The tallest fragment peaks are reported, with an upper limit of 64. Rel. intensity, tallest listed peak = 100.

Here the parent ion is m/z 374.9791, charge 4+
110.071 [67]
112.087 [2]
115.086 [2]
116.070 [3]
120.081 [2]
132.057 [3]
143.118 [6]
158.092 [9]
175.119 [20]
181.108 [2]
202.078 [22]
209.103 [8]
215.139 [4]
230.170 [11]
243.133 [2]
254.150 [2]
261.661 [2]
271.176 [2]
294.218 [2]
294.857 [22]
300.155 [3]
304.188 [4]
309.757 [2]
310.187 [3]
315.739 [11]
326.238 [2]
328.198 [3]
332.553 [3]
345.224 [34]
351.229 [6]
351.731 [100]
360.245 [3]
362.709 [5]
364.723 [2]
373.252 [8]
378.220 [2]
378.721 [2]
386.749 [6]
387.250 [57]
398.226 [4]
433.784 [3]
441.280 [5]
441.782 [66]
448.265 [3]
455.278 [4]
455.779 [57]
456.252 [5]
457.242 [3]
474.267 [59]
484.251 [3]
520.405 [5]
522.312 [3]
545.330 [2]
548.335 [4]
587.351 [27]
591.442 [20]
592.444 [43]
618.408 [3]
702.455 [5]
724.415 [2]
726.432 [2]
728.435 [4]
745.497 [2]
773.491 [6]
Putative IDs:
1) (+229.16)-K(+229.16)DAHIEGIR (confident)
Molecular formula: C60[13C]8H115N17[15N]2O18
Share of listed intensity explained: 64%
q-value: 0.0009
Stretches of unproven order: G7-I8
Assigned peaks: 110.071: immonium H, 112.087: immonium R-NH3, 158.092: y1-NH3, 175.119: y1, 181.108: int AH-CO, 209.103: int AH, 215.139: int IE-CO, 230.170: cleaved tag, 243.133: int IE, 271.176: y2-NH3, 294.218: b1++, 300.155: int IEG, 304.188: b4+++, 328.198: y3-NH3, 345.224: y3, 351.731: b2++, 362.709: y6++, 387.250: b3++, 398.226: y7++, 455.779: b4++, 456.252: y4-H2O, 457.242: y4-NH3, 474.267: y4, 587.351: y5, 702.455: b2, 724.415: y6, 745.497: a3, 773.491: b3

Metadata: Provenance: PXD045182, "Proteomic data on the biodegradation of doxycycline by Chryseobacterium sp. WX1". The material is from Chryseobacterium sp. P567. Cells lysed in 8 M urea/1% SDS with sonication, BCA quantified, reduced, alkylated, digested; peptides TMT-labelled, pooled, fractionated by high-pH C18 UPLC; fractions analysed on Orbitrap Exploris 480. Sample details: strain: WX1; material: cells; time: 24 h; medium: doxycycline degradation medium. enzyme=trypsin. For these measurements the instrument was Orbitrap Exploris 480 and fragmentation was done by HCD.